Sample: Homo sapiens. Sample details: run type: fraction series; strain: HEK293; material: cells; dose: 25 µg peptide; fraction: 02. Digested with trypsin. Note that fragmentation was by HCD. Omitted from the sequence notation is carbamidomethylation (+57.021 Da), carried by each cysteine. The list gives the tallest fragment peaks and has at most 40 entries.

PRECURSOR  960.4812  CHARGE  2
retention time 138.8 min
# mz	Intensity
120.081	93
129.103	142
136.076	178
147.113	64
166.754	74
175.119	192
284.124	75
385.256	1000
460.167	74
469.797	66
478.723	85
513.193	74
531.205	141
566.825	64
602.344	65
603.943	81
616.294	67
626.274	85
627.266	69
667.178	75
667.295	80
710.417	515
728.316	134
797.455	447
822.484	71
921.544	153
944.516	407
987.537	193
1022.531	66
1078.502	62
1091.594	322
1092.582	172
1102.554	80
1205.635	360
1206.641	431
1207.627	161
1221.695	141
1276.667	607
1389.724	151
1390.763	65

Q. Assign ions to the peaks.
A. 175.12 = y1 +R | 385.26 = y3 +PI | 710.42 = y6 +PLN(deam) | 797.46 = y7 +S | 944.52 = y8 +F | 1091.59 = y9 +F | 1205.64 = y10 +N | 1276.67 = y11 +A | 531.21 = b5 | 284.12 = b3-H2O | 513.19 = b5-H2O | 626.27 = b6-H2O | 627.27 = b6-NH3 | 460.17 = internal TEND | 120.08 = immonium F | 1206.64 = y10 M+1

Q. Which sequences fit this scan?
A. {"ATENDIANFFSPLN(deam)PIR": "99%"}